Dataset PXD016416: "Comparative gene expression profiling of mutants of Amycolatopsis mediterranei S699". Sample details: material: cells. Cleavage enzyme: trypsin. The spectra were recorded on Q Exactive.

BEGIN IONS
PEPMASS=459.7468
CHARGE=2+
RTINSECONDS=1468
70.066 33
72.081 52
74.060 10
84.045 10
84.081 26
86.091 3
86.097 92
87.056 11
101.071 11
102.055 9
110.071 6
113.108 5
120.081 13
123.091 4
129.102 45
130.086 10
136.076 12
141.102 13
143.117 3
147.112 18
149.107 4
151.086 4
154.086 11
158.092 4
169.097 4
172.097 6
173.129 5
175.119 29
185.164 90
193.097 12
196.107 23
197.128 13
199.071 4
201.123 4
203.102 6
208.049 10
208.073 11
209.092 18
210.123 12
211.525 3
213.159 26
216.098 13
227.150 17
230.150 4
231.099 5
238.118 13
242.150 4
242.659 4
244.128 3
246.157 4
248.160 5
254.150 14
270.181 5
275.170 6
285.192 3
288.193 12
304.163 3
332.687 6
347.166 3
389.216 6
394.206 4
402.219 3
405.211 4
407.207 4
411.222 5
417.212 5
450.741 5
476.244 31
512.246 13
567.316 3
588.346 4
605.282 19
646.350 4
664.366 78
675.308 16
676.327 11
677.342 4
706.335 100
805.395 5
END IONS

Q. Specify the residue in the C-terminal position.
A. The residue is arginine (R).

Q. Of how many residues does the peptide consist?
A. 8 amino acid residues.

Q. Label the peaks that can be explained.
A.
175.119 y1 +R
304.163 y2 +E
405.211 y3 +T
476.244 y4 +A
605.282 y5 +E
706.335 y6 +T
805.395 y7 +V
213.159 b2 +LV
158.092 y1-NH3
394.206 y7-H2O++
185.164 a2
450.741 precursor-H2O++
173.129 internal VT-CO
201.123 internal VT
203.102 internal TE-CO
231.099 internal TE
72.081 V immonium
74.060 T immonium
84.045 E-H2O immonium
86.097 L/I immonium
102.055 E immonium

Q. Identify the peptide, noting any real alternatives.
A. LVTEATER
Certainty: near certain, 99%

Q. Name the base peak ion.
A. m/z 706.335 is assigned as y6, that is, the last 6 residues (TEATER), charge 1+.

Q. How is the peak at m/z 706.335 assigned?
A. The ion y6 gives the peak at m/z 706.335; it corresponds to the last 6 residues (TEATER), charge 1+.